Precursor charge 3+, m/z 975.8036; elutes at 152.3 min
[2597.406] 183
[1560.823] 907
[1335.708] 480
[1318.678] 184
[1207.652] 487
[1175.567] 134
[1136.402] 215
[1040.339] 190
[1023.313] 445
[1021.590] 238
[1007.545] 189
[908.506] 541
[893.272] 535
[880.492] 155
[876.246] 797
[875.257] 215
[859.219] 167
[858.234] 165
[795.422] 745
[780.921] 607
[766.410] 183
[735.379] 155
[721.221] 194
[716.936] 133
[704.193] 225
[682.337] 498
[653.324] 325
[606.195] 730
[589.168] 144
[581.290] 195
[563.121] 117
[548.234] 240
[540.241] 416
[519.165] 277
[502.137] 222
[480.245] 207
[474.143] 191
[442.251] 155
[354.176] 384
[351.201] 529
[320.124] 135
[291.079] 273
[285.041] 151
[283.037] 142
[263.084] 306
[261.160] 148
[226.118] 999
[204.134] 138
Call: C[Pyro-carbamidomethyl]FNNSDGDFLIVPQQGEILITTEFGK, probability 0.75
Peak labels:
y2+: 204.134
internal PQ: 226.118
internal FL: 261.160
a2+: 263.084
b2+: 291.079
internal GDF: 320.124
y3+: 351.201
internal PQQ: 354.176
y4+: 480.245
b4-NH3+: 502.137
b4+: 519.165
internal PQQGE: 540.241
y5+: 581.290
b5-NH3+: 589.168
b5+: 606.195
internal PQQGEI: 653.324
y6+: 682.337
b6-NH3+: 704.193
b6+: 721.221
y14++: 780.921
y7+: 795.422
b8-H2O+: 875.257
b8-NH3+: 876.246
b8+: 893.272
y8+: 908.506
y9+: 1021.590
b9-NH3+: 1023.313
b9+: 1040.339
b10-NH3+: 1136.402
y11+: 1207.652
y12-NH3+: 1318.678
y12+: 1335.708
y14+: 1560.823

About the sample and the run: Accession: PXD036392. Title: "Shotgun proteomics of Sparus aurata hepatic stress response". The origin of the sample is Sparus aurata. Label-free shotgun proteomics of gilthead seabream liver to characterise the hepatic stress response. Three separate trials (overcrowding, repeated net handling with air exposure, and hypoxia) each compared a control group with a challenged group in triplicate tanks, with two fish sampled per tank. enzyme=trypsin. Instrument | Q Exactive.